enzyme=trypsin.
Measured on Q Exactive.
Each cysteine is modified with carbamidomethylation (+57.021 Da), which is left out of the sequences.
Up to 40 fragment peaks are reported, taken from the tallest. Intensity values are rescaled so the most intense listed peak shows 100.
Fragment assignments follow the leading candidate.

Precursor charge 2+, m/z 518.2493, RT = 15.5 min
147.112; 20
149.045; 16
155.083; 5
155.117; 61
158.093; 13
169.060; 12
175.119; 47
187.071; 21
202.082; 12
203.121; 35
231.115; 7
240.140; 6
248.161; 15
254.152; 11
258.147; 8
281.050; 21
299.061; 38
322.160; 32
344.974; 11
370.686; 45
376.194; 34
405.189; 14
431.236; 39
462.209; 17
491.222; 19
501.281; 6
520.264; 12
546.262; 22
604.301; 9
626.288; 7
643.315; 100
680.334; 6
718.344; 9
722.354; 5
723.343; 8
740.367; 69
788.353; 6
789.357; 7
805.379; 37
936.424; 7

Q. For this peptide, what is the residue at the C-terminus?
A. Residue: arginine (R).

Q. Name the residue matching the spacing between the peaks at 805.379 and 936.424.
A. Peak-to-peak difference 131.045; matches methionine (M), residue mass 131.040.

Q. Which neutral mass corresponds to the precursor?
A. Applying (m/z − 1.00728) × 2 yields 1034.484 Da.

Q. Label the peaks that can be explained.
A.
175.119  y1
376.194  y3
491.222  y4
604.301  y5
718.344  y6
805.379  y7
936.424  y8
231.115  b2
158.093  y1-NH3
788.353  y7-NH3
203.121  a2
789.357  y7-NH3 13C

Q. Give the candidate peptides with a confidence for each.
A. VMSNLDSNR
Conf.: very high

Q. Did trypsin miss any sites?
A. None.

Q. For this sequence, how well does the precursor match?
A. The theoretical value, m/z 518.2480, yields a relative error of +2.5 ppm.

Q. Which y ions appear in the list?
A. y1, y3, y4, y5, y6, y7 and y8.

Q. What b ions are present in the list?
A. b2.